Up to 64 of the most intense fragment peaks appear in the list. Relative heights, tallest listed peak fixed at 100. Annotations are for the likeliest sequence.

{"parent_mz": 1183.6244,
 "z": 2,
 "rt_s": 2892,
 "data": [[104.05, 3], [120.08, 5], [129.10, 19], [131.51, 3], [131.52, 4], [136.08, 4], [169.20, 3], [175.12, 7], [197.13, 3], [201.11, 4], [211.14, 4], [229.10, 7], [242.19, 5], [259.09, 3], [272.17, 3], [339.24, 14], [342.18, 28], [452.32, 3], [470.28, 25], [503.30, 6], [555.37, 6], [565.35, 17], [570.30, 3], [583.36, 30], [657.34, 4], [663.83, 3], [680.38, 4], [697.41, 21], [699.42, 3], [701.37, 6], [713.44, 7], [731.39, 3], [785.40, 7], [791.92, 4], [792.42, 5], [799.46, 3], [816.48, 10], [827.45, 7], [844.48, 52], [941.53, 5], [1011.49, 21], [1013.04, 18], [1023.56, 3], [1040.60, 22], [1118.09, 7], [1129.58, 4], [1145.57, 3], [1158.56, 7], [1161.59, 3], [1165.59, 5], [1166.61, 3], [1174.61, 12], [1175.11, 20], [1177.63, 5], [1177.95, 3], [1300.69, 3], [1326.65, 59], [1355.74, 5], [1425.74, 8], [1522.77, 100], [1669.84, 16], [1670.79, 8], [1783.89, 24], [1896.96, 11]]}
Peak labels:
| m/z | ion |
|---|---|
| 104.05 | Imm-M |
| 120.08 | Imm-F |
| 175.12 | y1 |
| 197.13 | internal PV |
| 201.11 | a2 |
| 211.14 | internal PI |
| 229.10 | b2 |
| 242.19 | internal IK |
| 339.24 | internal PIK |
| 342.18 | b3 |
| 452.32 | internal PIKI |
| 470.28 | b4 |
| 503.30 | internal KINF |
| 555.37 | a5 |
| 565.35 | b5-H2O |
| 570.30 | y4 |
| 583.36 | b5 |
| 657.34 | y5 |
| 663.83 | y12 2+ |
| 680.38 | b6-NH3 |
| 697.41 | b6 |
| 785.40 | y7 |
| 816.48 | a7 |
| 827.45 | b7-NH3 |
| 844.48 | b7 |
| 941.53 | b8 |
| 1011.49 | y9 |
| 1013.04 | y18 2+ |
| 1023.56 | b9-NH3 |
| 1040.60 | b9 |
| 1118.09 | y20 2+ |
| 1158.56 | y10 |
| 1174.61 | precursor-H2O 2+ |
| 1175.11 | precursor-NH3 2+ |
| 1326.65 | y12 |
| 1355.74 | b12 |
| 1522.77 | y14 |
| 1669.84 | y15 |
| 1783.89 | y16 |
| 1896.96 | y17 |
Ranking:
* MPIKINFPVPAFPEGASFFTR [near certain, 99%]
Modifications: none
Calculated mass: 2365.2293 Da
Share of listed intensity explained: 84%
Cleavages seen: 15 of 20
Protein's organism: Akkermansia muciniphila

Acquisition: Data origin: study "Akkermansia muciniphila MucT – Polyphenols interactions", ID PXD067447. Organism: Akkermansia muciniphila ATCC BAA-835. Sample conditions: strain: MucT (ATCC BAA-835); material: cells; medium: basal medium; treatment: vehicle control; time: 12 h. Digest: trypsin. The measurements used Orbitrap Exploris 480 as the mass spectrometer and HCD for fragmentation.